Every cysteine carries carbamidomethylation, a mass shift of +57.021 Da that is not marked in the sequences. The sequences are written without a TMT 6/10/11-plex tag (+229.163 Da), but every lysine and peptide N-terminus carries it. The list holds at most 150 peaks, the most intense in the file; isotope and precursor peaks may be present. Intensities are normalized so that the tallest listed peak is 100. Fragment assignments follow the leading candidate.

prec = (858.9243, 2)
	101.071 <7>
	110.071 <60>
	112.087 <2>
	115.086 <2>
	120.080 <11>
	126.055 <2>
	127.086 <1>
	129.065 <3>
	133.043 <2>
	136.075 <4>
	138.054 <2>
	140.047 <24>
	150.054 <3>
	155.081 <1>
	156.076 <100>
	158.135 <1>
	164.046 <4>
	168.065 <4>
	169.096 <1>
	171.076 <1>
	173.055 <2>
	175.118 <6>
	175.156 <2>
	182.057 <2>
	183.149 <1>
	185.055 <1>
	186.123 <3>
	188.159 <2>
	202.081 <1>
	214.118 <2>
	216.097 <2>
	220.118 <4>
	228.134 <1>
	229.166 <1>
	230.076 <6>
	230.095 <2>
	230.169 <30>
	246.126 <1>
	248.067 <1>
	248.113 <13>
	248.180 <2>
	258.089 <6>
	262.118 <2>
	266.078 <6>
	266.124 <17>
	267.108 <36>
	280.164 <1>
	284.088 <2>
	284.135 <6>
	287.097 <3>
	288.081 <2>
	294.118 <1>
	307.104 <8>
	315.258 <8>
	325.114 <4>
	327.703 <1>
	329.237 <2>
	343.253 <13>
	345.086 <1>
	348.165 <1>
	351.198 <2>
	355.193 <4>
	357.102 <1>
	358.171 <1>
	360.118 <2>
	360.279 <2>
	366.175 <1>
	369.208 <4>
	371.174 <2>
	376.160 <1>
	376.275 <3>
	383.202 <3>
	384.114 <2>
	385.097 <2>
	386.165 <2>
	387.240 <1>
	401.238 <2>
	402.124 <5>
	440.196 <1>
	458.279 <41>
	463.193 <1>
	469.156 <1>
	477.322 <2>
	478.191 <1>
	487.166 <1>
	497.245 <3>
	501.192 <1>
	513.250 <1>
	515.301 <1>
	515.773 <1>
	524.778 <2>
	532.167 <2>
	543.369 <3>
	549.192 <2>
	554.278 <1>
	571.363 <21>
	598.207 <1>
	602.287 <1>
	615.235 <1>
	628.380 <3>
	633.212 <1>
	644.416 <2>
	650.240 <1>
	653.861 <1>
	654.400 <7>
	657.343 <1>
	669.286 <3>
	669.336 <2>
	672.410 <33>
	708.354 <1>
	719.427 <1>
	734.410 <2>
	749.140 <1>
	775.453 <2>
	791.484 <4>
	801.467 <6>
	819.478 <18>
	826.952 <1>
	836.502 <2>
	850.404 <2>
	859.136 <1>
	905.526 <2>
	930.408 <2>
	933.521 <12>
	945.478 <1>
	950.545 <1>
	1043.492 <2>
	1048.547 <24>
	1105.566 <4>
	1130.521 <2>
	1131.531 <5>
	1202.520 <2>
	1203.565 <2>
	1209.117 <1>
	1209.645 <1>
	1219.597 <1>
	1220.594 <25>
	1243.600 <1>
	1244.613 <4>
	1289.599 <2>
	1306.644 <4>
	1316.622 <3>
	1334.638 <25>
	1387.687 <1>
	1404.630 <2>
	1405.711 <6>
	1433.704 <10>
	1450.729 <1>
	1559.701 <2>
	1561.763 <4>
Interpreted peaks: 156.08 (y1 +H) | 284.14 (y2 +Q) | 383.20 (y3 +V) | 497.25 (y4 +N) | 669.29 (y6 +GD) | 343.25 (b1 +I) | 458.28 (b2 +D) | 571.36 (b3 +I) | 672.41 (b4 +T) | 819.48 (b5 +F) | 933.52 (b6 +N) | 1048.55 (b7 +D) | 1105.57 (b8 +G) | 1220.59 (b9 +D) | 1334.64 (b10 +N) | 1433.70 (b11 +V) | 1561.76 (b12 +Q) | 266.12 (y2-H2O) | 267.11 (y2-NH3) | 366.18 (y3-NH3) | 654.40 (b4-H2O) | 801.47 (b5-H2O) | 1203.57 (b9-NH3) | 1316.62 (b10-H2O) | 315.26 (a1) | 543.37 (a3) | 644.42 (a4) | 791.48 (a5) | 905.53 (a6) | 1306.64 (a10) | 1405.71 (a11) | 850.40 (prec-NH3^2+) | 173.06 (DG internal) | 186.12 (NV-CO internal) | 202.08 (ND-CO internal) | 214.12 (NV internal) | 228.13 (VQ internal) | 230.08 (ND internal) | 262.12 (FN internal) | 287.10 (NDG internal) | 288.08 (DGD internal) | 386.17 (GDNV internal) | 402.12 (NDGD internal) | 478.19 (TFND internal) | 101.07 (imm(Q)) | 110.07 (imm(H)) | 120.08 (imm(F)) | 230.17 (tag ion)
Rank 1: IDITFNDGDNVQH
Conf.: 99%
Modifications: only the fixed ones
Formula: C71[13C]4H114N19[15N]O26
Backbone bonds with an ion: 12 of 12
From protein: Tudor domain-containing protein (NEMVEDRAFT_v1g247841, A7SWQ8)
Position in protein: 77-89
Residues whose order the peaks leave open: none

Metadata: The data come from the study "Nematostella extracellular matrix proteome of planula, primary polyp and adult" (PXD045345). Species: Nematostella vectensis. Sample conditions: material: decellularized mesoglea (extracellular matrix). Protein cleavage by trypsin. MS instrument: Q Exactive.